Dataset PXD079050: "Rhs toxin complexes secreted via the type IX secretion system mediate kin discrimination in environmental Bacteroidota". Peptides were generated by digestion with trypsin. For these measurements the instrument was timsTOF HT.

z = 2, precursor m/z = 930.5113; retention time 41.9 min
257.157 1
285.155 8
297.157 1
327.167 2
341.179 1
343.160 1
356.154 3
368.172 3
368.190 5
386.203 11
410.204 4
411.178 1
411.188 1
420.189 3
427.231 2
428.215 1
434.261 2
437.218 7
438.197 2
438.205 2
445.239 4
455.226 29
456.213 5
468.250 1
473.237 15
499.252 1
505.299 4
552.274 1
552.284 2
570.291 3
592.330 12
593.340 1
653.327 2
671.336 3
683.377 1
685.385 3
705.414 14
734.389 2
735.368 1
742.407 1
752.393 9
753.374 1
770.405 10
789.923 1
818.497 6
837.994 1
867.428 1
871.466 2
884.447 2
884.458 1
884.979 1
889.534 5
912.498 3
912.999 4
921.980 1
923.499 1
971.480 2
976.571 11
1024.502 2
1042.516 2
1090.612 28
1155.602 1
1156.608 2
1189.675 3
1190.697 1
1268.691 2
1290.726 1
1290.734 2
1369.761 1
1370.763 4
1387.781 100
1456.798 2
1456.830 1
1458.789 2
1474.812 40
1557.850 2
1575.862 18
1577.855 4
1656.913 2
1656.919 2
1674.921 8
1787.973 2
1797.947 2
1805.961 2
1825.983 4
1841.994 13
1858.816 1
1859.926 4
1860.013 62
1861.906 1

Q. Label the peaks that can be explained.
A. 434.261 y4, 505.299 y5, 592.330 y6, 705.414 y7, 818.497 y8, 889.534 y9, 976.571 y10, 1090.612 y11, 1189.675 y12, 1290.726 y13, 1387.781 y14, 1474.812 y15, 1575.862 y16, 1674.921 y17, 285.155 b3, 386.203 b4, 473.237 b5, 570.291 b6, 671.336 b7, 770.405 b8, 884.447 b9, 971.480 b10, 1042.516 b11, 1155.602 b12, 1268.691 b13, 1369.761 y14-H2O, 1370.763 y14-NH3, 685.385 y14-H2O^2, 1456.798 y15-H2O, 1557.850 y16-H2O, 1656.919 y17-H2O, 368.190 b4-H2O, 455.226 b5-H2O, 456.213 b5-NH3, 552.274 b6-H2O, 653.327 b7-H2O, 752.393 b8-H2O, 753.374 b8-NH3, 867.428 b9-NH3, 1024.502 b11-H2O, 445.239 a5, 742.407 a8, 1860.013 prec, 499.252 internal-PTVNS, 1156.608 b12 isotope

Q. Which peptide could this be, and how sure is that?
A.
1) ANVTSPTVNSAILSATSVK: very high, 99%

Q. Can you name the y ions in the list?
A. y4, y5, y6, y7, y8, y9, y10, y11, y12, y13, y14, y15, y16 and y17.

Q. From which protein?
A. Uncharacterized protein (D1631_05000, A0A3M7TE44), residues 409 to 427 (not unique: other genes encoding it, 1).

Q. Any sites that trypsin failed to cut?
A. No missed sites.